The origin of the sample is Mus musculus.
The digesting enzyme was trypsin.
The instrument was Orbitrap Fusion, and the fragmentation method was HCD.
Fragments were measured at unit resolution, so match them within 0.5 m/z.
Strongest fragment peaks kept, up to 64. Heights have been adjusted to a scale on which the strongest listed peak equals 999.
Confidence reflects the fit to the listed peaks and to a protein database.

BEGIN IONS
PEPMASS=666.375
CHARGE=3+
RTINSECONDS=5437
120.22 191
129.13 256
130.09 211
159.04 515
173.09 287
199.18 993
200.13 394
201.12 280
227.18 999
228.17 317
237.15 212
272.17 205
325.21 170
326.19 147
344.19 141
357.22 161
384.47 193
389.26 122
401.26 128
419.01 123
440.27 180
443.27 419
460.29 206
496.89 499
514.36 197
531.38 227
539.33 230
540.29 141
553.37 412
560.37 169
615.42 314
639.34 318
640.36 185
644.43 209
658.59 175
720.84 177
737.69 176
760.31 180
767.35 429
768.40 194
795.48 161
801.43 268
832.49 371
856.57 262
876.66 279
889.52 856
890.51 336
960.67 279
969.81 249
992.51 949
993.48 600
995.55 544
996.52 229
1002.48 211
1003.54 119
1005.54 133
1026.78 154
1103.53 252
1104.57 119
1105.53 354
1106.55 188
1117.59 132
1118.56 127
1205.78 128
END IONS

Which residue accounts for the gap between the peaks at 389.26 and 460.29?
Observed 71.03, residue mass 71.04, matched to alanine (A).

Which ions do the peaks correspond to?
ion	m/z
y3+	389.26
y4+	460.29
y5+	531.38
y6+	644.43
y8+	832.49
y9+	889.52
y10+	1002.48
y11+	1117.59
b3+	344.19
b3++	173.09
b4+	443.27
b6+	639.34
b7+	767.35
b7++	384.47
b9+	995.55
y1-H2O+	129.13
b7+ isotope	768.40
y9+ isotope	890.51
b9+ isotope	996.52
y10+ isotope	1003.54

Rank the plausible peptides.
KSQVPVQLDLGGMLAALEK (almost certain)

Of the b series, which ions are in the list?
b3, b4, b6, b7 and b9.

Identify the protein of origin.
Selenocysteine insertion sequence-binding protein 2 (Secisbp2, Q3U1C4), residues 443 to 461.

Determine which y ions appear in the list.
y3, y4, y5, y6, y8, y9, y10 and y11.

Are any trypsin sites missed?
1 left uncut: after K1.